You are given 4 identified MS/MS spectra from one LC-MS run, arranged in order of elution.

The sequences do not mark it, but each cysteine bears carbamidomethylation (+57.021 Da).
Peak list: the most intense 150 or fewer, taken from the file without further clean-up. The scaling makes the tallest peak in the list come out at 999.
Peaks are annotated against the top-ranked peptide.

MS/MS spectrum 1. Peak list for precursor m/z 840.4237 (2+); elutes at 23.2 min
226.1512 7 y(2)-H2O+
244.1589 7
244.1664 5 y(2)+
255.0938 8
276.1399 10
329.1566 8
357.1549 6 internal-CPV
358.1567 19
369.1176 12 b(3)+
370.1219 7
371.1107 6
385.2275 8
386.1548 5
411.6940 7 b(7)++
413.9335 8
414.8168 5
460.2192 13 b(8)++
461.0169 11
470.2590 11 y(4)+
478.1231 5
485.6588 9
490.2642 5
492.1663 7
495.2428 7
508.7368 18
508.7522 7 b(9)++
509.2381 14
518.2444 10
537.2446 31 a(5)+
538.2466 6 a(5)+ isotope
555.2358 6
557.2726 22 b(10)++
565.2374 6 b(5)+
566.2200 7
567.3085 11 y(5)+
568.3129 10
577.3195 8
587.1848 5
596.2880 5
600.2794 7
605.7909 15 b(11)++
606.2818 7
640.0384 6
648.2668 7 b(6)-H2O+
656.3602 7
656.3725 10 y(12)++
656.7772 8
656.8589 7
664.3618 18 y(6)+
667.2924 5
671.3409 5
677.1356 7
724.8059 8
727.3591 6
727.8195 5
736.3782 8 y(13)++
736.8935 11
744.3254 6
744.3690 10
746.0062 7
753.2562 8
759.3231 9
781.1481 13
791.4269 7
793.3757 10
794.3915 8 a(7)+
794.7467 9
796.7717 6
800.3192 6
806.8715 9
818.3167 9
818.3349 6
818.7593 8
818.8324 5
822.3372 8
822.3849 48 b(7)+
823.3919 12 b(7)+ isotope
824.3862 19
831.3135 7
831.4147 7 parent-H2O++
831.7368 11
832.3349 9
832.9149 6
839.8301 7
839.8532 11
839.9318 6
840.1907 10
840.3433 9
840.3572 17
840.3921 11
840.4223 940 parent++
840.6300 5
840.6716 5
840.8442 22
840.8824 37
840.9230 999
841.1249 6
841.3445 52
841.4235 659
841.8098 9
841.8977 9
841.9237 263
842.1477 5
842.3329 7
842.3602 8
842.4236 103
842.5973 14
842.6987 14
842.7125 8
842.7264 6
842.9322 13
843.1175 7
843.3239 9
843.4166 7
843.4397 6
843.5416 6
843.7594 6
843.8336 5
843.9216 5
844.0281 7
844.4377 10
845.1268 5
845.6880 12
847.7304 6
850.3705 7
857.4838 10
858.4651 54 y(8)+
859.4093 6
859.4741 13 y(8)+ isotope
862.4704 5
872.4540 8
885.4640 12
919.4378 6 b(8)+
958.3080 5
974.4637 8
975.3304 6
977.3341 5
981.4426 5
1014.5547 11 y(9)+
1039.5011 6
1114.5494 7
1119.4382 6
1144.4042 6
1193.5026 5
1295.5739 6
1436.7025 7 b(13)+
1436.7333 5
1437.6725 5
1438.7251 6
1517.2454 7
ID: [-17.0265]-QPCPVTRPPPPPEPK
Posterior probability: 99%

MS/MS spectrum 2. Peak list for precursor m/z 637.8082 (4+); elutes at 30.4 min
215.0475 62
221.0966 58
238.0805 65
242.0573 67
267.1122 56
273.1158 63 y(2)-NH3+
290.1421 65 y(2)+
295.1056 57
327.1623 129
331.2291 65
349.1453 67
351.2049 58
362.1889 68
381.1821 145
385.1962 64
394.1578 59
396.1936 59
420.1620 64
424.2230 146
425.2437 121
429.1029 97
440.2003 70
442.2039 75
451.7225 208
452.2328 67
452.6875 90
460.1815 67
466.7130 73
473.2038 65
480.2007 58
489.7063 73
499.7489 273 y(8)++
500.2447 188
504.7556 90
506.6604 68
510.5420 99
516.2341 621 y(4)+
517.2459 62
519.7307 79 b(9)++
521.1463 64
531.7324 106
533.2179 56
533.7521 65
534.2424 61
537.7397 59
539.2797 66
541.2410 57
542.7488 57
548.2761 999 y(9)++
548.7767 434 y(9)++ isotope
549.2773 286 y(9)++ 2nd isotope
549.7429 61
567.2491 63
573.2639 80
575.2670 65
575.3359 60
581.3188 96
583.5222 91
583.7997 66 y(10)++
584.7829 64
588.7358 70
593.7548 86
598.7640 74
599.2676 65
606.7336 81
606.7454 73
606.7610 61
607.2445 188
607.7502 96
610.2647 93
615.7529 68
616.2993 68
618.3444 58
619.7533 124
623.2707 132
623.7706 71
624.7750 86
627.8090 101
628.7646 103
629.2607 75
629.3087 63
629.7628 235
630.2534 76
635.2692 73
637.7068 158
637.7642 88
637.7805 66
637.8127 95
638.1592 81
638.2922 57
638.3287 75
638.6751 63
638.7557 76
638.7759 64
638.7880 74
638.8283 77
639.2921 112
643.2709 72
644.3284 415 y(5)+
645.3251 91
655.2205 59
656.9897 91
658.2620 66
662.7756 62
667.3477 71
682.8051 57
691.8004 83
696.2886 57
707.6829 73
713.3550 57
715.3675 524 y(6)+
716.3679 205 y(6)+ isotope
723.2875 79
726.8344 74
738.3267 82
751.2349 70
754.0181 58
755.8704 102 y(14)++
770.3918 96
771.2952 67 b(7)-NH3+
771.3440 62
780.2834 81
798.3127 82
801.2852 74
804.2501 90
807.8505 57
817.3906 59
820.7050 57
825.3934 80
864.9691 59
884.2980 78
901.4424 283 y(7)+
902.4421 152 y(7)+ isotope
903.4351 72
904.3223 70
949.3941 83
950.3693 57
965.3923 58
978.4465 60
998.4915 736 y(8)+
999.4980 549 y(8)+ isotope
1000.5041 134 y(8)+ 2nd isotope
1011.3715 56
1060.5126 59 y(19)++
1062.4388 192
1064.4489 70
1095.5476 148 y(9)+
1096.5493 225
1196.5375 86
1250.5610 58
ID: VSNQACQHLSGLSAPPWAKPEDR
Posterior probability: 90%

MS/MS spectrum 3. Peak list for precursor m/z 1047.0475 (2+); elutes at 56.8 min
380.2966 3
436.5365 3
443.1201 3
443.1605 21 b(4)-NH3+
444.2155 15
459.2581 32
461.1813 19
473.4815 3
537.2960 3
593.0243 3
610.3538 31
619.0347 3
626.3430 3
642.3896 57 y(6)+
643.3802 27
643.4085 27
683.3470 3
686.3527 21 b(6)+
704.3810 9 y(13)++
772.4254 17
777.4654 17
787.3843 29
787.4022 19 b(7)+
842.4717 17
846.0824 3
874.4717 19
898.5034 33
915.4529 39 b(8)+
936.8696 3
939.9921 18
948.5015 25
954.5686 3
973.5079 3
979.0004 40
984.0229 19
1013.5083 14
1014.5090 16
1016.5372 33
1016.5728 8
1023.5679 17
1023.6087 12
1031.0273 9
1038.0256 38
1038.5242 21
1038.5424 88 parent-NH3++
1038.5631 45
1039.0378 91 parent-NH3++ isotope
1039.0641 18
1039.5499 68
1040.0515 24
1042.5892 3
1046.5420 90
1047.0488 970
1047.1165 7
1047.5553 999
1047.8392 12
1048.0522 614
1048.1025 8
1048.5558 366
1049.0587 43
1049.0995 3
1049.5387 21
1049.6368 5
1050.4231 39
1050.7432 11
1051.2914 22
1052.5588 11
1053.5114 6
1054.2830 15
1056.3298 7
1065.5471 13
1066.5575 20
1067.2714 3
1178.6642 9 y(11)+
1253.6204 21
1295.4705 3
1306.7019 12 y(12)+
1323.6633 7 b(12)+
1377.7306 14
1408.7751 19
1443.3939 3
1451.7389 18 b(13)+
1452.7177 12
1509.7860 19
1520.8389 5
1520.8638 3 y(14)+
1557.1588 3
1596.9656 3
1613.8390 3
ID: QAMEILTQLSHAQPTLGVR
Posterior probability: 90%

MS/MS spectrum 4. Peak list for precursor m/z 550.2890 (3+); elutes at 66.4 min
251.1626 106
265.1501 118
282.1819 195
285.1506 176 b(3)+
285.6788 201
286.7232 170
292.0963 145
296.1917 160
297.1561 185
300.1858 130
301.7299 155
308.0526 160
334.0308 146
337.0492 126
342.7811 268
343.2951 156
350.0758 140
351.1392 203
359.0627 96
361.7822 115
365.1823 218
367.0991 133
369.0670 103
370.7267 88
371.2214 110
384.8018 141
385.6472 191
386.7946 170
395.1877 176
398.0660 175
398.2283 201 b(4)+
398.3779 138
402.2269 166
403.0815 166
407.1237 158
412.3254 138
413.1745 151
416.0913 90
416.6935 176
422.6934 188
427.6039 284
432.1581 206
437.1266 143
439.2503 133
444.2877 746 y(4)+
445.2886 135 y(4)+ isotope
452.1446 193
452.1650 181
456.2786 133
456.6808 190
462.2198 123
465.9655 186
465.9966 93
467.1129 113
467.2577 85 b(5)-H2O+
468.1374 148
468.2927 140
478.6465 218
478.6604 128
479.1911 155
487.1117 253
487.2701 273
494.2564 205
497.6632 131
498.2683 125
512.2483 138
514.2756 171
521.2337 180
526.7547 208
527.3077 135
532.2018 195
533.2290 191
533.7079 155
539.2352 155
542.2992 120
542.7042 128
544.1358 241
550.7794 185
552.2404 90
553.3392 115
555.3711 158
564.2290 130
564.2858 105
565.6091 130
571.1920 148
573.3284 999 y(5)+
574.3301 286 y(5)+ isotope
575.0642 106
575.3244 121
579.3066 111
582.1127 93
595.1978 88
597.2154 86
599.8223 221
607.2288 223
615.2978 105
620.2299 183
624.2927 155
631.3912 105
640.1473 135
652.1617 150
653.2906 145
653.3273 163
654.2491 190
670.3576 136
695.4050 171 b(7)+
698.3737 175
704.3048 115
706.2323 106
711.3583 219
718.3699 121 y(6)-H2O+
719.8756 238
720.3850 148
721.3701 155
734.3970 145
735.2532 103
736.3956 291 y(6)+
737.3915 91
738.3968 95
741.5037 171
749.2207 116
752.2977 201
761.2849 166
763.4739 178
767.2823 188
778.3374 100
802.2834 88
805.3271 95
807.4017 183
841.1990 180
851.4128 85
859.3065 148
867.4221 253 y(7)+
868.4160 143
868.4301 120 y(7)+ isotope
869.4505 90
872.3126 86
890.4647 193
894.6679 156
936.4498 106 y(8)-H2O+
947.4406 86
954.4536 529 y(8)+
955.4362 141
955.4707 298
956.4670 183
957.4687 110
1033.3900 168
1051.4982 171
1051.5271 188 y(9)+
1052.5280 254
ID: NAVISLPSMYEGLVR
Posterior probability: 99%

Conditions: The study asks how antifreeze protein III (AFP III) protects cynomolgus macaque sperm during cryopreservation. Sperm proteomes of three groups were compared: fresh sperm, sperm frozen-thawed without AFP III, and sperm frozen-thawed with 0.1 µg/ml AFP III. Sample details: organism: Macaca fascicularis; material: sperm. Cleavage enzyme: trypsin. Mass spectrometer used: timsTOF Pro.